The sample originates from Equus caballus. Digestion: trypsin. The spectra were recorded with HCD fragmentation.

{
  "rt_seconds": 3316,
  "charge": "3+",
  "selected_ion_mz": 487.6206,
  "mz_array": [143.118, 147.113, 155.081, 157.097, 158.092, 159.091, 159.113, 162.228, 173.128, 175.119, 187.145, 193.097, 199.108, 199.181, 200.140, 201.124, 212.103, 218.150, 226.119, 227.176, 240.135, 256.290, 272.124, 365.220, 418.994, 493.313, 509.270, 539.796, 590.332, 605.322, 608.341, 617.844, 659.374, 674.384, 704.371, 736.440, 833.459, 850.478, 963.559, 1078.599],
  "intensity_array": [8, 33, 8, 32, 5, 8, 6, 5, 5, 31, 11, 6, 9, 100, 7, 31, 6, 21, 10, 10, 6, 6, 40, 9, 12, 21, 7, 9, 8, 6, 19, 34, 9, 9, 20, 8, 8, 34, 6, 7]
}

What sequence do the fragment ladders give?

The precursor, m/z 487.6206 with charge state 3+, has neutral mass 1459.840 Da.

y series, read from the C-terminus, beginning at water plus a proton (19.018):
y1 147.113: +128.095 = K
y2 218.150: +71.037 = A
y3 365.220: +147.070 = F
y4 493.313: +128.093 = K
y5 608.341: +115.028 = D
y6 736.440: +128.099 = K
y7 850.478: +114.038 = N
y8 963.559: +113.081 = L/I
y9 1078.599: +115.040 = D
From the last y ion to the whole peptide (MH+): 382.25 = a gap that this step does not resolve

Partial sequence: [382.25]DLNKDKFAK. L = Leu or Ile.

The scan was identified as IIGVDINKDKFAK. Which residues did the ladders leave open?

The gap of 382.25 is IIGV, calculated 382.258.
Its calculated mass is 1459.840 Da, and the precursor gives 1459.840.

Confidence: 99%
Peak labels: {"y1": 147.113, "y2": 218.150, "y3": 365.220, "y4": 493.313, "y5": 608.341, "y6": 736.440, "y7": 850.478, "y8": 963.559, "y9": 1078.599, "y9^2": 539.796, "y11^2": 617.844, "y12^2": 674.384, "b2": 227.176, "y2-H2O": 200.140, "y2-NH3": 201.124, "y5-H2O": 590.332, "y7-NH3": 833.459, "a2": 199.181, "GV internal": 157.097, "GVD internal": 272.124}